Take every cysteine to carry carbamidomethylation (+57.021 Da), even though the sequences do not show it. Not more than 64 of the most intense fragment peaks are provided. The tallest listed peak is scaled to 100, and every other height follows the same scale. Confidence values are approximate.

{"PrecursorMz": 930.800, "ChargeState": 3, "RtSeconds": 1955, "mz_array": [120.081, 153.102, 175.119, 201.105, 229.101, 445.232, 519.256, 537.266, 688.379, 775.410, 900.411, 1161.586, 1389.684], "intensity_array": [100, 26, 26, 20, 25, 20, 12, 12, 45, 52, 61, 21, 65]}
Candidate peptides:
* APGPVDAYEIQFIPMTEGVSPPFTAR (prob. 90%)
Mods: none | Elemental formula: C128H192N30O38S | Calculated monoisotopic mass: 2789.3735 Da | Backbone bonds with an ion: 7 of 25 | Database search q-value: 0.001 | Residues the ladder does not order: A1-D6, A7-E9, I10-I13, P14-M15, T16-V19, P21-A25
Fragment annotation:
- 120.081: immonium F
- 175.119: y_1
- 201.105: int. PM-CO
- 229.101: int. PM
- 519.256: b_6-H2O
- 537.266: b_6
- 688.379: y_6
- 775.410: y_7
- 900.411: b_9
- 1161.586: y_11
- 1389.684: y_13

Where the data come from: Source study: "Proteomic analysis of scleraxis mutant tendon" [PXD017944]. Origin (species): Mus musculus. Sample details: material: plantaris tendon; genotype: scleraxis mutant; treatment: mechanical overload; time: 7 days overload; extract: 4 M guanidine-HCl soluble fraction. Digestion was done with trypsin. Mass spectrometer used: Q Exactive.